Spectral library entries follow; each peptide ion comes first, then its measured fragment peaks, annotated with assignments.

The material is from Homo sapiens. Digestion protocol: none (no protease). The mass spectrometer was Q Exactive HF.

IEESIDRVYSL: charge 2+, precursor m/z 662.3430
1210.598;31.2 [y10] 1192.584;6.2 [b10] 1174.568;3.8 [b10-H2O] 1105.552;32.3 [b9] 1081.552;100.0 [y9] 1077.558;5.3 [a9] 1063.542;20.4 [y9-H2O] 992.465;3.0 974.459;3.1 952.510;57.6 [y8]
950.456;4.4 942.490;21.4 [b8] 932.448;5.4 914.493;6.7 [a8] 865.479;20.7 [y7] 863.425;3.0 845.414;2.9 843.418;11.9 [b7] 811.396;4.3 752.393;23.3 [y6]
734.384;2.7 [y6-H2O] 637.365;10.2 [y5] 441.198;4.1 [b4-H2O] 382.197;2.9 [y3] 372.177;3.5 [b3] 259.093;4.9 [internal-EE] 251.103;7.8 [internal-YS] 243.134;56.8 [b2] 241.082;2.9 [internal-EE-H2O] 223.108;3.6 [internal-YS-CO]
219.134;35.4 [y2] 215.139;64.4 [a2] 201.124;4.8 [y2-H2O] 173.129;9.4 136.076;24.7 [Y immonium] 132.102;14.4 [y1] 130.787;2.5 130.775;8.8 130.763;4.9 102.055;5.4 [E immonium]
Confidence: 0.99